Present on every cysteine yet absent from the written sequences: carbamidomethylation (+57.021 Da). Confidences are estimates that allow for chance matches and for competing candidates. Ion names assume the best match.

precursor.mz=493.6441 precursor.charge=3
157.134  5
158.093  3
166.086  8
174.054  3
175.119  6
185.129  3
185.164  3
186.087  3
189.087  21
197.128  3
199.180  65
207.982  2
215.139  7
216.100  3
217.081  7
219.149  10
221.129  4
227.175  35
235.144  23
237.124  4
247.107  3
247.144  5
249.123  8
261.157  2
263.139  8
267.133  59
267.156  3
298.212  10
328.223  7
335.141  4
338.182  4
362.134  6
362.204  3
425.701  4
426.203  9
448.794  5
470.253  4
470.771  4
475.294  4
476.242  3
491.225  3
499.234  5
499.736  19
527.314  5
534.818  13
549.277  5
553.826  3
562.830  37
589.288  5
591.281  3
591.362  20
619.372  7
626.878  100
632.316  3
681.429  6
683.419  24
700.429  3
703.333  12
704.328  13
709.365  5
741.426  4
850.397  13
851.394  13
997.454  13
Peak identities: 626.878 = y12^2 | 199.180 = a2 | 227.175 = b2 | 683.419 = y13^2 | 591.362 = y11^2 | 534.818 = y10^2 | 298.212 = b3 | 448.794 = y8^2
Candidate sequences:
1) ILAIGDIIGRPGRK [probable]
PTMs: none
Matched intensity: 38%
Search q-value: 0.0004
Protein match: TIGR00282 family metallophosphoesterase (aq_1794, O67663)
Protein positions: 3-16
Measured neutral mass: 1477.910 Da

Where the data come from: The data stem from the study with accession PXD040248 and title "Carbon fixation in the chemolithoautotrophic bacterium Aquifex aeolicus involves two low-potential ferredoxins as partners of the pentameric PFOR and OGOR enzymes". The material is from Aquifex aeolicus. Sample conditions: strain: VF5; material: cells; medium: SME mineral medium with H2/CO2 and thiosulfate; time: late exponential phase; extract: soluble fraction. Digestion enzyme: trypsin. Tandem mass spectra were obtained on Q Exactive by means of HCD fragmentation.